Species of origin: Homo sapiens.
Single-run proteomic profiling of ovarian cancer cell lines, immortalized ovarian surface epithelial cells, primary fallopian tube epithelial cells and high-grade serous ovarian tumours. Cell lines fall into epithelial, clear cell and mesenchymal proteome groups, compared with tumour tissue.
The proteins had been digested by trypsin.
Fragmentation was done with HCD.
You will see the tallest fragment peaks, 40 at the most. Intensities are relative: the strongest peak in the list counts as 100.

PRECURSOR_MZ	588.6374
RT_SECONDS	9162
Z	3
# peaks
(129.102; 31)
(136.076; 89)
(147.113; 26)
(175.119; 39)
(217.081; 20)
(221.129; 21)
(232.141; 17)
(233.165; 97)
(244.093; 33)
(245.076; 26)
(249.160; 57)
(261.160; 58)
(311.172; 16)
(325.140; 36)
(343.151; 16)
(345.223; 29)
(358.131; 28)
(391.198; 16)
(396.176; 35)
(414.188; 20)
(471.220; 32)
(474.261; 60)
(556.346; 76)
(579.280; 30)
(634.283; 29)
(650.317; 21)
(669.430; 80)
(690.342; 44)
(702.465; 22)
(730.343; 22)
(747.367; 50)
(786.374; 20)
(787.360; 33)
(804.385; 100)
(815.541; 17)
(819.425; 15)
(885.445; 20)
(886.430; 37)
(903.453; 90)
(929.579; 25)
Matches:
* YINENLIVNTDELGR picked at isotope +1 [fairly confident]
Modified residues: none | Calculated mass: 1761.8897 Da | Bonds covered: 9 of 14 | Protein: T-complex protein 1 subunit alpha (TCP1, P17987) | Position in protein: 131-145 | Organism: Homo sapiens | Observed mass: 1762.890 Da (M+1 peak) | Residues the ladder does not order: Y1-N3, E4-N5, T10-E12
Peak identities:
175.119: y1
232.141: y2
345.223: y3
690.342: y6
804.385: y7
903.453: y8
391.198: b3
634.283: b5
747.367: b6
786.374: y7-H2O
787.360: y7-NH3
885.445: y8-H2O
886.430: y8-NH3
730.343: b6-NH3
249.160: a2
217.081: internal-TD
244.093: internal-NE
245.076: internal-DE
471.220: internal-INEN
136.076: Imm-Y